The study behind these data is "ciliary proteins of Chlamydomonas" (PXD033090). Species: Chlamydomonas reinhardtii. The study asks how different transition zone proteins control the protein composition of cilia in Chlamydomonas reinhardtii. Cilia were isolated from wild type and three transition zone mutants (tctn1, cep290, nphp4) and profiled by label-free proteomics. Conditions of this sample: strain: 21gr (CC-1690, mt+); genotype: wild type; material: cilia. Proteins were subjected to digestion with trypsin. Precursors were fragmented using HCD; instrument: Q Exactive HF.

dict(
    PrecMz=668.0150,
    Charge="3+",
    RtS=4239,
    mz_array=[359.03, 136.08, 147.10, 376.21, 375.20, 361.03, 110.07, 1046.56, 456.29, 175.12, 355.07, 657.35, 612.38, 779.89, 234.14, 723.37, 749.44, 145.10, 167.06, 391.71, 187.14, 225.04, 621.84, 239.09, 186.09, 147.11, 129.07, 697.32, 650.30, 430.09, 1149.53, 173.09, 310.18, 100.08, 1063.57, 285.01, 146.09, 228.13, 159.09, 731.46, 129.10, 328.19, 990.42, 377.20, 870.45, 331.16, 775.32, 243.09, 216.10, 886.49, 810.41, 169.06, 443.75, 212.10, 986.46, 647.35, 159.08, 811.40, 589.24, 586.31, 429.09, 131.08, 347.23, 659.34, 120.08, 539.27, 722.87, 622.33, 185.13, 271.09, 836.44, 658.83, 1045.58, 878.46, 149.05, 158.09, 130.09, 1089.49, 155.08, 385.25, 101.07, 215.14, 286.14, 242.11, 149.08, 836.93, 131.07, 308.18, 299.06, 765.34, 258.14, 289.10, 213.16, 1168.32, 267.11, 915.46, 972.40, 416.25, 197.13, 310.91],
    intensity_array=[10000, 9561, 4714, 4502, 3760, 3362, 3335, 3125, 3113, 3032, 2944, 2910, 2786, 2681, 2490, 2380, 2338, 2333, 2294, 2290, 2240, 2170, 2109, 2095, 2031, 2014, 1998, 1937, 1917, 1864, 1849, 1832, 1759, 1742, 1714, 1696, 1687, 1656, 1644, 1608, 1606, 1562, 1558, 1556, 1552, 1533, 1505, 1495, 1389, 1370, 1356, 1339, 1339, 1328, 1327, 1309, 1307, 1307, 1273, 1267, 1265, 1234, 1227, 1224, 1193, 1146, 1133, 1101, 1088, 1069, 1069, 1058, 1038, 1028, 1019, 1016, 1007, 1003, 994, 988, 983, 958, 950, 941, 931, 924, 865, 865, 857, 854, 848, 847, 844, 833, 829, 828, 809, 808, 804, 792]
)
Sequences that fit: {"ATGTLNMAAGEVHHGVPLAR": "confident, 99%"}
Monoisotopic mass: 2001.0214 Da; Error: +0.9 ppm; Explained intensity: 23%; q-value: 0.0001; Source protein: Uncharacterized protein (CHLRE_03g169750v5, A8IEU5); Position in protein: 145-164; Taxon: Chlamydomonas reinhardtii; Neutral mass: 2001.023 Da; Order not fixed by the main ion series: A1-T2, G3-T4, G10-V12, G15-V16, P17-A19
Marked peaks: 110.07: H immonium; 145.10: a2+; 155.08: b2-H2O+; 158.09: y1-NH3+; 173.09: b2+; 175.12: y1+; 212.10: b3-H2O+; 286.14: GEV internal; 331.16: b4+; 443.75: y8++; 456.29: y4+; 586.31: y11++; 612.38: y6+; 621.84: y12++; 657.35: y13++; 722.87: y14++; 749.44: y7+; 779.89: y15++; 836.44: y16++; 878.46: y17-NH3++; 886.49: y8+; 915.46: y18++